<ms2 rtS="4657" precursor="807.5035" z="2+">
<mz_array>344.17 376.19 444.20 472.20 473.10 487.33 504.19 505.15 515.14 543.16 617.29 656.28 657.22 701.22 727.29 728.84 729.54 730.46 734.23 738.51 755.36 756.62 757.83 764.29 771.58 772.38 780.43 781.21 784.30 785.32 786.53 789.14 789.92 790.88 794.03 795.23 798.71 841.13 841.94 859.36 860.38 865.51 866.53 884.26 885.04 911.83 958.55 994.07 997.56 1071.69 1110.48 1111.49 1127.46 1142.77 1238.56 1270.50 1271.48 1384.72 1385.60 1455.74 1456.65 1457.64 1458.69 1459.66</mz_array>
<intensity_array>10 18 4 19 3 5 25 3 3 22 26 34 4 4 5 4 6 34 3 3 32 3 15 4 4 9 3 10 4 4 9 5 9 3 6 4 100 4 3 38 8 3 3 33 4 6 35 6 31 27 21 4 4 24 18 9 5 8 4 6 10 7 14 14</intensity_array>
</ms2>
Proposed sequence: [TMT6plex]-NQALVELLQK[TMT6plex]
Confidence in the match: 99%
Molecular formula: C67[13C]8H130N16[15N]2O20; Calculated monoisotopic mass: 1612.9918 Da; Intensity explained: 75%; Bond coverage: 9 of 9; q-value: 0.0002; Source protein: Rho guanine nucleotide exchange factor 2 (Arhgef2, Q60875); Precursor neutral mass: 1612.992 Da; Order not shown by the fragments: none
Peaks accounted for:
m/z 344.17: b1
m/z 376.19: y1
m/z 444.20: a2
m/z 472.20: b2
m/z 473.10: b2 M+1
m/z 487.33: y2-NH3
m/z 504.19: y2
m/z 505.15: y2 M+1
m/z 515.14: a3
m/z 543.16: b3
m/z 617.29: y3
m/z 656.28: b4
m/z 657.22: b4 M+1
m/z 727.29: a5
m/z 730.46: y4
m/z 755.36: b5
m/z 798.71: prec-H2O++
m/z 859.36: y5
m/z 860.38: y5 M+1
m/z 866.53: b6-H2O
m/z 884.26: b6
m/z 958.55: y6
m/z 997.56: b7
m/z 1071.69: y7
m/z 1110.48: b8
m/z 1111.49: b8 M+1
m/z 1142.77: y8
m/z 1238.56: b9
m/z 1270.50: y9
m/z 1271.48: y9 M+1

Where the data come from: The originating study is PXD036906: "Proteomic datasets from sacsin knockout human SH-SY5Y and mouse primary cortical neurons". Organism of origin: Mus musculus. Digestion enzyme: trypsin. Ions fragmented via CID. Fragment masses are of low resolution, good to about 0.5 m/z.